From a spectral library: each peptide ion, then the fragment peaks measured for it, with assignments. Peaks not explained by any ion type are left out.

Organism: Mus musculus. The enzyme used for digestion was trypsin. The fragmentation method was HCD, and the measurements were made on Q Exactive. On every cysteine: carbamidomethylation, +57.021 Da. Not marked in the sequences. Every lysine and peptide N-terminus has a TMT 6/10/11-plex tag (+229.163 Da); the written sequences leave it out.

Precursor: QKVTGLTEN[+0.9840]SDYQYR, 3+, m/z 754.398
101.072|5 [imm(Q)] 112.087|5 [imm(R-NH3)] 136.076|39 [imm(Y)] 158.092|6 [y1-NH3] 175.119|30 [y1]
230.171|100 [whole tag] 321.157|8 [y2-NH3] 330.234|5 [a1] 338.183|4 [y2] 358.227|6 [b1]
358.247|21 [b2++] 458.305|21 [b4++] 486.816|26 [b5++] 543.359|7 [b6++] 629.305|63 [y4]
658.402|6 [b8++] 706.906|5 [b9-H2O++] 816.948|14 [b11++] 831.363|19 [y6] 946.392|8 [y7]
1075.433|5 [y8]
Certainty: 0.99

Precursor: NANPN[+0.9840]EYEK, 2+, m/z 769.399
230.170|100 [whole tag] 316.219|19 [a1] 344.213|60 [b1] 359.249|3 [y1-NH3] 376.276|38 [y1]
387.255|23 [a2] 415.250|39 [b2] 487.309|3 [y2-H2O] 501.298|14 [a3] 505.319|12 [y2]
512.266|9 [b3-NH3] 529.294|66 [b3] 626.347|4 [b4] 668.382|16 [y3] 741.373|37 [b5]
760.889|12 [parent-NH3++] 779.415|5 [y4-H2O] 797.423|54 [y4] 870.409|3 [b6] 895.428|4 [y5-NH3]
912.451|14 [y5] 991.490|11 [y6-H2O] 1009.503|25 [y6]
Certainty: 0.99